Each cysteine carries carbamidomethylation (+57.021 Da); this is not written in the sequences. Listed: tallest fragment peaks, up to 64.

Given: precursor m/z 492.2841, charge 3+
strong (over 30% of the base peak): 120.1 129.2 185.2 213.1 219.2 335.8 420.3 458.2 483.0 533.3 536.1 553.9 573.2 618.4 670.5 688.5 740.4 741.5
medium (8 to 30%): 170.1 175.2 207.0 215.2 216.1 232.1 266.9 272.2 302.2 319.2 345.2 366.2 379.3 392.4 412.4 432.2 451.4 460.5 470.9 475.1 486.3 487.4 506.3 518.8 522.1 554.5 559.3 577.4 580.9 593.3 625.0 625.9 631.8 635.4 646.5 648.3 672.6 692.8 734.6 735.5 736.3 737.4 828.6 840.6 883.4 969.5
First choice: VLGVHEVAPDLLGR
Chance of being right: 99%
Mods: none
Molecular formula: C66H111N19O19
Cleavages seen: 12 of 13
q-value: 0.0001
Measured neutral mass: 1473.830 Da
Residues whose order the peaks leave open: G3-V4
Peak annotations: 670.5 y6, 185.2 a2, 688.5 y13 2+, 741.5 y7, 335.8 y6 2+, 553.9 y10 2+, 458.2 y4, 573.2 y5, 213.1 b2, 631.8 y12 2+, 840.6 y8, 232.1 y2, 486.3 precursor-H2O 3+, 635.4 b6, 506.3 b5, 175.2 y1, 215.2 y2-NH3, 969.5 y9, 345.2 y3

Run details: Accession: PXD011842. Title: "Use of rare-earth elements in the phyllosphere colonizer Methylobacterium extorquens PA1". The biological material was derived from Methylorubrum extorquens PA1. Experimental condition: strain: PA1; material: bacterial cells; setting: in planta (Arabidopsis thaliana phyllosphere). Cleaved with trypsin. For these measurements the instrument was Orbitrap Fusion and fragmentation was done by HCD. Expect fragment mass errors of up to 0.5 m/z.